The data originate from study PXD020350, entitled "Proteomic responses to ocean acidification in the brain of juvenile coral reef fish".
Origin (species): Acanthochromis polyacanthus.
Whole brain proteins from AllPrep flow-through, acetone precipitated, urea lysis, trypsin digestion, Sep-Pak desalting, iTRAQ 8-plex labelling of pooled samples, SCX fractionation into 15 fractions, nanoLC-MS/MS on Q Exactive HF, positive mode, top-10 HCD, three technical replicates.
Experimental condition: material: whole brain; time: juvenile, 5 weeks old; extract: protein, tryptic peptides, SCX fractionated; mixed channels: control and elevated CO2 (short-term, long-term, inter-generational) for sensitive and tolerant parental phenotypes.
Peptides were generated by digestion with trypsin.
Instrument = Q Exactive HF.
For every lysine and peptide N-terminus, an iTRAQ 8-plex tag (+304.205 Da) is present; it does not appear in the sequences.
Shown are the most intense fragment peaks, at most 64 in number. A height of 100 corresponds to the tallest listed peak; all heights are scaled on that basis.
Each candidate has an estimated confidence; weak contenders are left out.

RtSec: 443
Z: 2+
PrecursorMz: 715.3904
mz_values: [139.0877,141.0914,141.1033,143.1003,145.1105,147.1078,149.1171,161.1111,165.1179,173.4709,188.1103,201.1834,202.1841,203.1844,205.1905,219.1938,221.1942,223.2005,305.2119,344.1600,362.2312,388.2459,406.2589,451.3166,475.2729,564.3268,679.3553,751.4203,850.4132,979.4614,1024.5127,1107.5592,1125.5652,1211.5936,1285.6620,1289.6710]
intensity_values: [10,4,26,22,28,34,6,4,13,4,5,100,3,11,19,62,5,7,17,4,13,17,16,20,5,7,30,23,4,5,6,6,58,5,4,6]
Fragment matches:
y1 +K: 451.3166
y4 +GNE: 751.4203
y7 +SAD: 1024.5127
b1 +T: 406.2589
b3 +SA: 564.3268
b4 +D: 679.3553
b6 +GN: 850.4132
b7 +E: 979.4614
b2-18: 475.2729
cleaved tag: 305.2119
What it could be:
1. TSADGNEK (99%)
Modified residues: only the fixed ones | Calculated monoisotopic mass: 1428.7670 Da | Mass error: -0.5 ppm | Precursor neutral mass: 1428.766 Da